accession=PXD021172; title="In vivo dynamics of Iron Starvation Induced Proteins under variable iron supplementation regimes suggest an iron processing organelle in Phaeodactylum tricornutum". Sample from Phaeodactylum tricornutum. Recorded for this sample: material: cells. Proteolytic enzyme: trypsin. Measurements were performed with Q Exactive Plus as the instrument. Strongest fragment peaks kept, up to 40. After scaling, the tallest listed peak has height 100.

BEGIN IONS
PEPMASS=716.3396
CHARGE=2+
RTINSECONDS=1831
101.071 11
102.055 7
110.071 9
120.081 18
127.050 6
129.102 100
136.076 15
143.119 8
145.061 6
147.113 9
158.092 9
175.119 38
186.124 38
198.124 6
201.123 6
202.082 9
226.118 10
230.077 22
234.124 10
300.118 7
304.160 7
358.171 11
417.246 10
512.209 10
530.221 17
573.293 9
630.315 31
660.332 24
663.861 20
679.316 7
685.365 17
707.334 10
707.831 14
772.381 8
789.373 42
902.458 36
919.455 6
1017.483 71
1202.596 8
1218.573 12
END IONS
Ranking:
- [+57.0215]-DGGKDIENELER [75%]
- D[+57.0215]GGKDIENELER [10%]
The fragments leave the site open.
Taxon: Phaeodactylum tricornutum
Neutral mass: 1430.665 Da
Fragment matches (top candidate): 102.055 is Imm-E, 145.061 is a1, 158.092 is y1-NH3, 175.119 is y1, 186.124 is int GK, 202.082 is a2, 230.077 is b2, 304.160 is y2, 358.171 is int GGKD, 417.246 is y3, 512.209 is b5-H2O, 530.221 is b5, 573.293 is y9 2+, 630.315 is y11 2+, 660.332 is y5, 707.334 is parent-H2O 2+, 707.831 is parent-NH3 2+, 789.373 is y6, 902.458 is y7, 1017.483 is y8, 1202.596 is y10